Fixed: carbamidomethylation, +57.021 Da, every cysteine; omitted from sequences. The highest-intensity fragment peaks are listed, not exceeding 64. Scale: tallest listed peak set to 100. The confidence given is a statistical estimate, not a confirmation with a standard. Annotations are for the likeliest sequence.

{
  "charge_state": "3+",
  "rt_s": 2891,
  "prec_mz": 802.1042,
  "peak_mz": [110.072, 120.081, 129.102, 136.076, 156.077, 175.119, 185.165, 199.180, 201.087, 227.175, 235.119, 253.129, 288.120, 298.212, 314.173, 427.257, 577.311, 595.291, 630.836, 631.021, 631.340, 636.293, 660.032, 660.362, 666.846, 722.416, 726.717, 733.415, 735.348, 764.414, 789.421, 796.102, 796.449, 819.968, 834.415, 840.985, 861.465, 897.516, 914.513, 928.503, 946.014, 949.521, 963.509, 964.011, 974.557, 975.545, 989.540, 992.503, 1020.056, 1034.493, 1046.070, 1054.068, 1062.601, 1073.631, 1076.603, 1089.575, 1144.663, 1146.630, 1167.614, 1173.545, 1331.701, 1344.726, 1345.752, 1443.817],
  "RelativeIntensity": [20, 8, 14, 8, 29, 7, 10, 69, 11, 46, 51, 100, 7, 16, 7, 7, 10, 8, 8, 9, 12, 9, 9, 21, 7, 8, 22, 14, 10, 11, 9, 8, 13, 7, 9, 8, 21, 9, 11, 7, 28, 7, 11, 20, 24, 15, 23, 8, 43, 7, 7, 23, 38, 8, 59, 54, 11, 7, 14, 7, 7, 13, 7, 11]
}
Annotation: 110.072 = immonium H, 156.077 = y1, 199.180 = a2, 201.087 = int(AE), 227.175 = b2, 235.119 = y2-18, 253.129 = y2, 288.120 = int(AES), 298.212 = b3, 314.173 = int(LAE), 427.257 = b4, 577.311 = y5, 630.836 = b12(2+), 631.340 = b12(2+)+i, 722.416 = y13(2+), 726.717 = y20(3+), 733.415 = y6, 764.414 = y21(3+), 796.102 = parent-18(3+), 861.465 = y7, 914.513 = b17(2+), 946.014 = y17(2+), 974.557 = y8, 989.540 = y18(2+), 1020.056 = b19(2+), 1054.068 = y19(2+), 1073.631 = y9, 1076.603 = b20(2+), 1089.575 = y20(2+), 1144.663 = y10, 1331.701 = b13, 1344.726 = y12, 1443.817 = y13
Suggested sequence: LLAESPNHVVAEAVIQRPNIPH (prob. 99%)
PTMs: none
Chemical formula: C107H174N32O31
Calculated monoisotopic mass: 2403.3023 Da
Precursor mass error: -4.8 ppm
Intensity explained: 71%
Bond coverage: 16 of 21
Observed mass: 2403.291 Da
Order not fixed by the main ion series: P6-V9, A11-E12, P18-N19

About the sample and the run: Taxon: Homo sapiens. Which fragmentation method? HCD.